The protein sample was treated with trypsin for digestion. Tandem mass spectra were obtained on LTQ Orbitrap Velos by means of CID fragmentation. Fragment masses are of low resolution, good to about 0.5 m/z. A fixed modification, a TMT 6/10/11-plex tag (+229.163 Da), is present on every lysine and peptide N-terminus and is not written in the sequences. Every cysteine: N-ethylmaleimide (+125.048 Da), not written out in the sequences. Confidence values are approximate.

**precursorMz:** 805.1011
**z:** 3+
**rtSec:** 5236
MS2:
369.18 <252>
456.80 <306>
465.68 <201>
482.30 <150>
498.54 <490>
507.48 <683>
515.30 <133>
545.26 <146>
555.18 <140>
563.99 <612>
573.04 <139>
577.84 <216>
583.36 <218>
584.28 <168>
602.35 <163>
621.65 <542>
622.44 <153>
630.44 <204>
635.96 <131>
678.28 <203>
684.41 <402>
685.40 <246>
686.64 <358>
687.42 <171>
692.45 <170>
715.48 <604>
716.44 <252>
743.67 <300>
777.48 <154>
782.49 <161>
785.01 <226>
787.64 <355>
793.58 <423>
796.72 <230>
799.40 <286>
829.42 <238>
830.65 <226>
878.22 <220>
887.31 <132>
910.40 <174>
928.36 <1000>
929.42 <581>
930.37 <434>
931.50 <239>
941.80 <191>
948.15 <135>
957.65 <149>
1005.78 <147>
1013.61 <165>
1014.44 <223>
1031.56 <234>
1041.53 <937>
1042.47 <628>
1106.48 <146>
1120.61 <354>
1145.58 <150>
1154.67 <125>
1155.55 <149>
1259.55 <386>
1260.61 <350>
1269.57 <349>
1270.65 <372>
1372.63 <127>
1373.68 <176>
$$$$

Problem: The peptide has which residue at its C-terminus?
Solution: R, arginine.

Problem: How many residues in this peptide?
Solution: 20 amino acid residues.

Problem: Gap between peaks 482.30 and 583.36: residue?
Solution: It works out to 101.06, which fits threonine (T) (residue mass 101.05).

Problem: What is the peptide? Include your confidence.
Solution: SPTSINTTLDILEDTTLGHR (prob. 99%)

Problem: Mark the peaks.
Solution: 369.18 y3 +GHR; 482.30 y4 +L; 583.36 y5 +T; 684.41 y6 +T; 799.40 y7 +D; 928.36 y8 +E; 1041.53 y9 +L; 1154.67 y10 +I; 577.84 y10++; 1269.57 y11 +D; 515.30 b3 +SPT; 602.35 b4 +S; 715.48 b5 +I; 829.42 b6 +N; 1031.56 b8 +TT; 1259.55 b10 +LD; 630.44 b10++; 1372.63 b11 +I; 686.64 b11++; 743.67 b12++ +L; 910.40 y8-H2O; 1013.61 b8-H2O; 957.65 b16-H2O++; 716.44 b5 iso1; 929.42 y8 iso1; 1042.47 y9 iso1; 1260.61 b10 iso1

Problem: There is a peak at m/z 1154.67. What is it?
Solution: m/z: 1154.67 | Ion: y10 | Description: the last 10 residues (ILEDTTLGHR), charge 1+

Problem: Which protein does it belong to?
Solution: Sodium channel protein type 7 subunit alpha (Scn7a, B1AYL1), residues 443 to 462.